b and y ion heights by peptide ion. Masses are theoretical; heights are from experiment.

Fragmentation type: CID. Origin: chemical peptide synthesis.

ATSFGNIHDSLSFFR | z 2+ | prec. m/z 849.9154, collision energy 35
322.19	3	y2+
469.26	7	y3+
504.75	5	y8++
556.29	19	y4+
561.29	5	y9++
578.26	2	b6+
618.31	4	y10++
646.82	16	y11++
669.37	6	y5+
691.34	7	b7+
720.36	23	y12++
756.40	43	y6+
763.87	48	y13++
814.40	10	y14++
828.40	16	b8+
871.43	45	y7+
943.43	16	b9+
1008.49	100	y8+
1030.46	5	b10+
1121.57	20	y9+
1143.54	10	b11+
1230.57	4	b12+
1235.62	8	y10+
1292.64	17	y11+
1377.64	3	b13+
1439.71	3	y12+
1524.71	4	b14+
1526.74	3	y13+

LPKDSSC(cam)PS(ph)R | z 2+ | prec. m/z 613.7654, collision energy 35
211.14	5	b2+
339.24	14	b3+
342.12	4	y2+
394.68	1	b7++
439.17	4	y3+
454.27	13	b4+
508.70	100	y8++
541.30	8	b5+
557.22	33	y9++
599.20	18	y4+
628.33	8	b6+
686.23	9	y5+
773.26	19	y6+
788.36	22	b7+
885.41	2	b8+
888.29	15	y7+
1016.39	7	y8+
1052.41	4	b9+

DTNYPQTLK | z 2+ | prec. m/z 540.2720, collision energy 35
217.08	7	b2+
260.20	3	y2+
331.12	12	b3+
361.24	7	y3+
432.23	11	y7++
482.76	4	y8++
489.30	3	y4+
494.19	45	b4+
586.36	100	y5+
719.30	3	b6+
749.42	26	y6+
820.35	3	b7+
863.46	27	y7+
933.43	7	b8+

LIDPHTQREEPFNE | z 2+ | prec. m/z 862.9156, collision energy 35
262.10	1	y2+
506.22	15	y4+
610.31	3	b10++
635.27	3	y5+
643.79	6	y10++
658.83	2	b11++
677.36	2	b6+
692.32	100	y11++
732.37	7	b12++
749.83	7	y12++
789.39	17	b13++
805.42	2	b7+
806.37	1	y13++
920.41	3	y7+
961.52	1	b8+
1048.47	3	y8+
1090.56	3	b9+
1149.52	9	y9+
1219.61	22	b10+
1383.63	3	y11+